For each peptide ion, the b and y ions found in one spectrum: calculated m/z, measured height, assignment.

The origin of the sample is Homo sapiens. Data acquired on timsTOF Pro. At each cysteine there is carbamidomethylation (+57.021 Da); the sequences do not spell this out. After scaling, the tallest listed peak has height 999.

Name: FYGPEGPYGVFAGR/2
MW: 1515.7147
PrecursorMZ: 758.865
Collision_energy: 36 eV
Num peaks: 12
232.1404 999 y2
303.1775 556 y3
450.2459 216 y4
549.3143 288 y5
606.3358 443 y6
651.2773 258 b6
769.3992 391 y7
866.4519 103 y8
923.4734 577 y9
1052.5160 103 y10
1067.4833 309 b10
1206.5902 227 y12

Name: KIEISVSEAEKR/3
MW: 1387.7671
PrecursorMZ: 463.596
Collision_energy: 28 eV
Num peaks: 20
303.2139 436 y2
316.6718 421 y5++
360.1878 392 y6++
371.2289 769 b3
379.2263 54 b7++
409.7220 382 y7++
432.2565 372 y3
453.2380 206 y8++
484.3130 132 b4
503.2936 475 y4
571.3450 343 b5
574.3013 338 y10++
632.3362 999 y5
670.4134 118 b6
719.3682 656 y6
818.4366 264 y7
886.4880 240 b8
905.4687 250 y8
1018.5527 211 y9
1147.5953 245 y10

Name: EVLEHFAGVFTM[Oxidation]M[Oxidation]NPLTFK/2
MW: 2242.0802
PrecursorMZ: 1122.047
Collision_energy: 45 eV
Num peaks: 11
395.2289 999 y3
471.2449 320 b4
605.3657 679 y5
608.3038 717 b5
755.3723 577 b6
826.4094 717 b7
883.4308 743 b8
982.4993 435 b9
1114.5271 538 y9
1129.5676 282 b10
1261.5956 525 y10

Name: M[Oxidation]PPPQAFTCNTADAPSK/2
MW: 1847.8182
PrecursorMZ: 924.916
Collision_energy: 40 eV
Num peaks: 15
331.1976 584 y3
342.1482 414 b3
402.2347 999 y4
439.2010 478 b4
517.2617 712 y5
567.2595 744 b5
588.2988 595 y6
689.3464 712 y7
803.3893 850 y8
886.4128 701 b8
963.4200 255 y9
1064.4677 839 y10
1447.5980 138 b13
1507.6846 340 y14
1518.6351 361 b14

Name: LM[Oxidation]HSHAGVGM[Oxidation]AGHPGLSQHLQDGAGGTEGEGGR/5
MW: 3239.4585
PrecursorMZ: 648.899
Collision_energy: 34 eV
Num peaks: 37
289.1619 980 y3
311.6419 115 b5++
347.1605 380 b6++
353.1617 269 y7++
375.6712 312 b7++
398.1856 211 b3
418.2045 509 y4
453.7162 375 b9++
475.2260 946 y5
485.2177 183 b4
527.2339 331 b10++
562.7524 408 b11++
591.2631 250 b12++
604.2686 999 y6
622.2766 259 b5
652.2973 62 y14++
659.7926 346 b13++
693.3137 471 b6
705.3162 216 y7
708.3190 139 b14++
720.8267 197 y15++
750.3351 255 b7
762.3376 120 y8
819.3591 451 y9
828.3721 178 y17++
836.8878 48 b17++
849.4036 106 b8
884.9141 327 y18++
890.3962 264 y10
900.9171 178 b18++
906.4250 211 b9
947.4177 226 y11
961.9512 288 y20++
1053.4604 115 b10
1062.4447 135 y12
1181.5190 250 b12
1190.5033 159 y13

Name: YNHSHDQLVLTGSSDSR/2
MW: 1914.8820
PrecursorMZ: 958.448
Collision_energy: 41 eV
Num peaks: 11
262.1510 999 y2
415.1725 508 b3
502.2045 666 b4
608.2634 701 y6
639.2634 789 b5
709.3111 719 y7
822.3952 263 y8
921.4636 175 y9
995.4330 403 b8
1207.5854 754 b10
1277.6332 683 y12

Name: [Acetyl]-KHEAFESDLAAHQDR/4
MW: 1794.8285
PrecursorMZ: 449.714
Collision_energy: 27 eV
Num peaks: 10
290.1459 344 y2
349.1725 999 y6++
418.2045 727 y3
437.2143 312 b3
508.2514 280 b4
555.2634 687 y4
626.3005 471 y5
655.3198 392 b5
697.3376 456 y6
810.4217 88 y7

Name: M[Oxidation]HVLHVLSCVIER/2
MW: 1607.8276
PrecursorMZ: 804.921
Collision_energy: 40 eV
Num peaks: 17
285.1016 753 b2
304.1616 289 y2
384.1700 999 b3
497.2541 276 b4
516.3140 221 y4
634.3130 315 b5
676.3447 149 y5
733.3814 162 b6
763.3767 64 y6
846.4655 247 b7
876.4608 217 y7
975.5292 259 y8
1112.5881 242 y9
1225.6721 162 y10
1305.6807 170 b11
1324.7406 102 y11
1434.7231 106 b12

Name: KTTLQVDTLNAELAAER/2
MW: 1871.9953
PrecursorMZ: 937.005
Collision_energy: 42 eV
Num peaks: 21
331.1976 387 b3
375.1987 317 y3
444.2816 500 b4
446.2358 274 y4
559.3198 698 y5
572.3402 580 b5
671.4086 999 b6
688.3624 467 y6
759.3995 274 y7
786.4356 650 b7
873.4424 269 y8
986.5266 269 y9
1000.5673 156 b9
1087.5742 414 y10
1202.6012 516 y11
1301.6696 226 y12
1314.6899 199 b12
1429.7281 263 y13
1498.8112 134 b14
1542.8123 113 y14
1643.8599 54 y15

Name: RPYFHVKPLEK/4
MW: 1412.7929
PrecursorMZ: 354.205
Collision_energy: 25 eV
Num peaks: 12
254.1611 260 b2
276.1554 63 y2
389.2395 223 y3
417.2245 999 b3
425.7609 66 y7++
464.7612 220 b7++
486.2922 129 y4
564.2929 238 b4
614.3872 89 y5
701.3518 152 b5
713.4556 29 y6
800.4202 66 b6